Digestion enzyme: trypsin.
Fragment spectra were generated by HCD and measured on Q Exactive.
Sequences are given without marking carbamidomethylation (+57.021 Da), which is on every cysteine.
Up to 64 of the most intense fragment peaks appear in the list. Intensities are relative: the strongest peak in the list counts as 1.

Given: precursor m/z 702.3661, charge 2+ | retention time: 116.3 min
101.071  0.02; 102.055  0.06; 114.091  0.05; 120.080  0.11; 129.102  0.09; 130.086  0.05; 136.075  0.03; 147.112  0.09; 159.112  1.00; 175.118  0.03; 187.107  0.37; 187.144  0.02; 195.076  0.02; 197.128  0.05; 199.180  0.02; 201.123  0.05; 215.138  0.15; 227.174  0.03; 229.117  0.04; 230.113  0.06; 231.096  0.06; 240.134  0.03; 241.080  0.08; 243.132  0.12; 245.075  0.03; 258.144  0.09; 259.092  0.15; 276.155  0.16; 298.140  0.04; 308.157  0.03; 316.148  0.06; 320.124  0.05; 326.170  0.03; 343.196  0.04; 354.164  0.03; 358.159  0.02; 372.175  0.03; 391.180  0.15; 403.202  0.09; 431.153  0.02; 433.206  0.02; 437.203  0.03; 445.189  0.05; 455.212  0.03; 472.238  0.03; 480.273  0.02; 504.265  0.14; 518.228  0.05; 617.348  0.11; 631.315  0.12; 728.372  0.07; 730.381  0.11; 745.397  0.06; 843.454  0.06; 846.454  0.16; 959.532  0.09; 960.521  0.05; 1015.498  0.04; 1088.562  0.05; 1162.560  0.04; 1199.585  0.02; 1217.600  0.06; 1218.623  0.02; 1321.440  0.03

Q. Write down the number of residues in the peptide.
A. 12 amino acid residues.

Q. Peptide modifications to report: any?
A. No, there is none to report.

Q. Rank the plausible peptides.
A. SVEELTQLLDEK
Est. probability: 99%

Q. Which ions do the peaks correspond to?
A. 147.112 is y1+; 276.155 is y2+; 391.180 is y3+; 504.265 is y4+; 617.348 is y5+; 745.397 is y6+; 846.454 is y7+; 959.532 is y8+; 480.273 is y8++; 187.107 is b2+; 316.148 is b3+; 445.189 is b4+; 129.102 is y1-H2O+; 130.086 is y1-NH3+; 258.144 is y2-H2O+; 728.372 is y6-NH3+; 298.140 is b3-H2O+; 159.112 is a2+; 187.144 is LT-CO internal; 197.128 is LT-H2O internal; 199.180 is LL-CO internal; 201.123 is VE-CO internal; 215.138 is LT internal; 227.174 is LL internal; 229.117 is VE internal; 230.113 is TQ internal; 231.096 is EE-CO internal; 241.080 is EE-H2O internal; 243.132 is EL internal; 245.075 is DE internal; 259.092 is EE internal; 343.196 is LTQ internal; 354.164 is EEL-H2O internal; 358.159 is VEE internal; 372.175 is EEL internal; 472.238 is ELTQ internal; 101.071 is imm Q; 102.055 is imm E

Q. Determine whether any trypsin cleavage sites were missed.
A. None were missed.

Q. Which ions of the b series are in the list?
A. b2, b3 and b4.

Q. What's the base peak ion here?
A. You are looking at a2+ at m/z 159.112, which corresponds to the first 2 residues (SV), charge 1+, minus CO.

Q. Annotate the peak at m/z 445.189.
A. For m/z 445.189, the assignment is b4+: the first 4 residues (SVEE), charge 1+.